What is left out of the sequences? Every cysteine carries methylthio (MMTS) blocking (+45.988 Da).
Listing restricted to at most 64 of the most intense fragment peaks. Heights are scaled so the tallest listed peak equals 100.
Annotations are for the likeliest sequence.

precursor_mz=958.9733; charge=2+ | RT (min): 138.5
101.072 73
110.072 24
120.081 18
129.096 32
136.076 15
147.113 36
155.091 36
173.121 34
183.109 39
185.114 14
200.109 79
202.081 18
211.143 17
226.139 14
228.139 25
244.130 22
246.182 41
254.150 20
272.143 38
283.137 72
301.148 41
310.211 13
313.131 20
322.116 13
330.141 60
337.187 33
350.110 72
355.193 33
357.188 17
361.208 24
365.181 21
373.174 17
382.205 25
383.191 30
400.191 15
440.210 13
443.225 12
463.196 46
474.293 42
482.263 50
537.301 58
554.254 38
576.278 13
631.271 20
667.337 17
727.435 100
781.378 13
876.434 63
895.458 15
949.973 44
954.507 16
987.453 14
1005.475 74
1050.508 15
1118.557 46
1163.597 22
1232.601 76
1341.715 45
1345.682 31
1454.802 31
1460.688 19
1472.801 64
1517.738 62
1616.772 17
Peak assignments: y1 147.113, y2 246.182, y3 361.208, y4 474.293, y7 727.435, y8 876.434, y9 1005.475, y10 1118.557, y11 1232.601, y12 1345.682, y14 1517.738, b3 301.148, y9-H2O 987.453, b3-H2O 283.137, b4-H2O 382.205, b4-NH3 383.191, b5-NH3 440.210, b6-H2O 554.254, b7-H2O 667.337, b8-H2O 781.378, b9-NH3 895.458, a1 101.072, p-H2O²⁺ 949.973, int PGV 254.150, int TVGD 373.174, int PGVLD 482.263
Candidate sequences:
- QATVGDINIECPGVLDVK, 99%
Elemental formula: C81H137N21O28S2
Precursor mass error: -3.3 ppm
Bond coverage: 12 of 17
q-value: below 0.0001
Taxon: Gallus gallus
Precursor neutral mass: 1915.932 Da
Apparently also in the isolation window: SNQLPLVIEFTEQTAPK, charge 2, m/z 958.01; its peaks: b2 202.081, b3 330.141, b4 443.225, y9 1050.508, y10 1163.597, y13 1472.801

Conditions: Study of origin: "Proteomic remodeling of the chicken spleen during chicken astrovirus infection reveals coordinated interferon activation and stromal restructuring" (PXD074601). The sample was taken from Gallus gallus. Sample details: strain: specific-pathogen-free White Leghorn; material: spleen; time: 4 days post-infection. Enzymatic digestion was performed using trypsin. What were the spectra measured on? Q Exactive.